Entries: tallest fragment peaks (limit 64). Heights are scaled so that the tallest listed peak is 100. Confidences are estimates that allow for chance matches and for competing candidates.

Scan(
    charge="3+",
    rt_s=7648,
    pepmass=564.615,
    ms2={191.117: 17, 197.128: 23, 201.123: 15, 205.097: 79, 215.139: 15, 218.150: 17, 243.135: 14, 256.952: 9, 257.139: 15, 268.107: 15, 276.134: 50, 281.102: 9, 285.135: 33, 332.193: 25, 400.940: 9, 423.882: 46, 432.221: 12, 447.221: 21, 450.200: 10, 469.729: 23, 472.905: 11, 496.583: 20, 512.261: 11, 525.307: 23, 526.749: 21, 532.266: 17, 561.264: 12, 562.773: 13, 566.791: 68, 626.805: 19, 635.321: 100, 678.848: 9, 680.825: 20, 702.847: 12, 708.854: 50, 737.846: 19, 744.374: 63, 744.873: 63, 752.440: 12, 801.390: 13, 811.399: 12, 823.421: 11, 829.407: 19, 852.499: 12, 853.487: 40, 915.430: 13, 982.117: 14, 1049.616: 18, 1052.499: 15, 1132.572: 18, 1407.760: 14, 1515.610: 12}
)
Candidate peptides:
#1 GFAFHFRPGLDDNAK - 0.99
PTMs: none; Share of listed intensity explained: 61%; Bonds covered: 8 of 14; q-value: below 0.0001; Precursor neutral mass: 1690.823 Da; Stretches of unproven order: G1-F2, F6-R7, P8-D11, A14-K15
Marked peaks: y11++ at 635.321; b2 at 205.097; y10++ at 566.791; y13++ 13C at 744.873; y13++ at 744.374; b3 at 276.134; y12++ at 708.854; internal-FH at 285.135; y3 at 332.193; y4 at 447.221; b12++ at 680.825; y13+++ at 496.583; b13++ at 737.846; y11-NH3++ at 626.805; y8 at 829.407; y10 at 1132.572; y2 at 218.150; y2-NH3 at 201.123; internal-FH-CO at 257.139; b7++ at 432.221; y8-H2O at 811.399; y12+++ at 472.905

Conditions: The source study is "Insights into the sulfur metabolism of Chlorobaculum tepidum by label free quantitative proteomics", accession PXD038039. The sample was sourced from Chlorobaculum tepidum TLS. Sample conditions: material: whole cell lysate; time: 40 hours post incubation. The proteins were cleaved with trypsin. Fragmentation was done with HCD.